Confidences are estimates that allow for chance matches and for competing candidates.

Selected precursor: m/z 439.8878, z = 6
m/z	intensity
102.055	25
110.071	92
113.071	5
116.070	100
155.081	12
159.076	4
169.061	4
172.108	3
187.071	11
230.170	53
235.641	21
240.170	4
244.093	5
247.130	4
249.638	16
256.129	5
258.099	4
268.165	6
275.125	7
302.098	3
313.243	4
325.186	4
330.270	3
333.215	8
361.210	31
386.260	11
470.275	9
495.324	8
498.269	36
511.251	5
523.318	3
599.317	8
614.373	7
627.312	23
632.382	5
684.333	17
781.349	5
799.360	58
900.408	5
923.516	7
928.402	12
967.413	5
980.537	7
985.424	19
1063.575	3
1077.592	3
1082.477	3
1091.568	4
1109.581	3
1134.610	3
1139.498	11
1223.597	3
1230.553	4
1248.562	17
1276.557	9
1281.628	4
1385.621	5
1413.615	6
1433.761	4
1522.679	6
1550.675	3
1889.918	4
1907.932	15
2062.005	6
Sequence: (+229.16)-MHEGDEGPGHHHK(+229.16)PGLGEGTP
Probability correct: 99%
Calculated mass: 2633.2811 Da
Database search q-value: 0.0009
From protein: Protein S100-A9 (S100A9, P06702)
Residues: 94-114
Protein's organism: Homo sapiens
Measured neutral mass: 2633.283 Da
Annotated peaks:
  102.055 imm(E)
  110.071 imm(H)
  116.070 y1
  155.081 GP internal
  159.076 GT internal
  169.061 EG-H2O internal
  187.071 EG internal
  230.170 tag ion
  244.093 GEG internal
  247.130 HH-CO internal
  249.638 b2^2+
  256.129 y3-H2O
  268.165 PGL internal
  275.125 HH internal
  302.098 EGD internal
  325.186 PGLG internal
  333.215 a1
  361.210 b1
  470.275 a2
  495.324 HK(+229.16) internal
  498.269 b2
  511.251 PGLGEG internal
  599.317 a3
  627.312 b3
  632.382 HHK(+229.16) internal
  684.333 b4
  781.349 b5-H2O
  799.360 b5
  900.408 a6
  923.516 PGHHHK(+229.16) internal
  928.402 b6
  967.413 b7-H2O
  985.424 b7
  1082.477 b8
  1139.498 b9
  1248.562 a10
  1276.557 b10
  1385.621 a11
  1413.615 b11
  1522.679 a12
  1550.675 b12
  1889.918 b13-H2O
  1907.932 b13
  2062.005 b15

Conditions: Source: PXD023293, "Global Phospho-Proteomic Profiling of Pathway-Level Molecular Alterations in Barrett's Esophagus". Sample source (organism): Homo sapiens. Sample details: material: esophageal biopsy; multiplexed: Barrett's esophagus, paired adjacent normal and non-Barrett's control biopsies. The digest was prepared with trypsin. The data come from Q Exactive HF-X. Processing: isotope clusters collapsed and converted to charge 1; other peaks left as measured.